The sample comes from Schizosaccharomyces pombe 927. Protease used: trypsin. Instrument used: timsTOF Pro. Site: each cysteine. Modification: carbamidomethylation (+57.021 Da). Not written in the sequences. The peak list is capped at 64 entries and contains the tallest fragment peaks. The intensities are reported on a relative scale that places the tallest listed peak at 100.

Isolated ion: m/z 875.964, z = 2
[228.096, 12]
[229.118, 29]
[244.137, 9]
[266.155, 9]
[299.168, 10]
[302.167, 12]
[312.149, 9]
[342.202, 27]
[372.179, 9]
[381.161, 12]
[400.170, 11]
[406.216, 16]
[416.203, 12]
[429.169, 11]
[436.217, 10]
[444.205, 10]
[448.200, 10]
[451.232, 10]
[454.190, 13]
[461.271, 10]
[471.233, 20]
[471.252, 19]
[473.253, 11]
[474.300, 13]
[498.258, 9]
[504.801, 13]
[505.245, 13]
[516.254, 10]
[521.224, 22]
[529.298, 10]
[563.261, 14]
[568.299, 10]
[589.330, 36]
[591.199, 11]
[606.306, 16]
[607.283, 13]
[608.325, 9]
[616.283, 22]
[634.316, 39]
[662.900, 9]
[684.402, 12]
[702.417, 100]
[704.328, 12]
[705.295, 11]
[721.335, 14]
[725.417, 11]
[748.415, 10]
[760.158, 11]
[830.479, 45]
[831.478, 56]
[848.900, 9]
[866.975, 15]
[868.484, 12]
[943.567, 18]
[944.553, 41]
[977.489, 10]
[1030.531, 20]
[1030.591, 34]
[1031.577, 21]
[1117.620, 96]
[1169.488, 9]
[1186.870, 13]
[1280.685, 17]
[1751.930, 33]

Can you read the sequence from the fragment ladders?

The 2+ precursor ion, m/z 875.964, has neutral mass 1749.913 Da.

y ladder from the C-terminus, baseline water + proton = 19.018:
y? 474.300: +455.282 = an open gap
y? 589.330: +115.030 = D
y? 702.417: +113.087 = L/I
y? 830.479: +128.062 = Q
y? 943.567: +113.088 = L/I
y? 1030.591: +87.024 = S
y? 1117.620: +87.029 = S
y? 1280.685: +163.065 = Y
MH+ minus the last y ion: 470.24 = an open gap

b series, reading in from the N-terminus, initial value a proton (1.007):
b2 229.118: +228.111 = possibly D + L/I, or E + V, or M + P
b3 342.202: +113.084 = L/I
b4 471.252: +129.050 = E
b5 634.316: +163.064 = Y
b6 721.335: +87.019 = S

These singly charged ions give only part of the sequence: (228.111 Da)LEYSSLQLD(455.282 Da). Read L as L or I.

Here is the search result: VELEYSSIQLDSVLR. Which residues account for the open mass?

228.111 = VE (calculated 228.111)
455.282 = SVLR (calculated 455.286)
The whole peptide comes to 1749.915 Da, against 1749.913 measured.

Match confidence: 99%
Annotated peaks: 229.12 = b_2, 342.20 = b_3, 372.18 = internal ELE, 444.21 = internal QLDS, 471.25 = b_4, 474.30 = y_4, 589.33 = y_5, 634.32 = b_5, 684.40 = y_6-18, 702.42 = y_6, 721.34 = b_6, 830.48 = y_7, 866.98 = prec-18^2, 943.57 = y_8, 1030.59 = y_9, 1117.62 = y_10, 1280.69 = y_11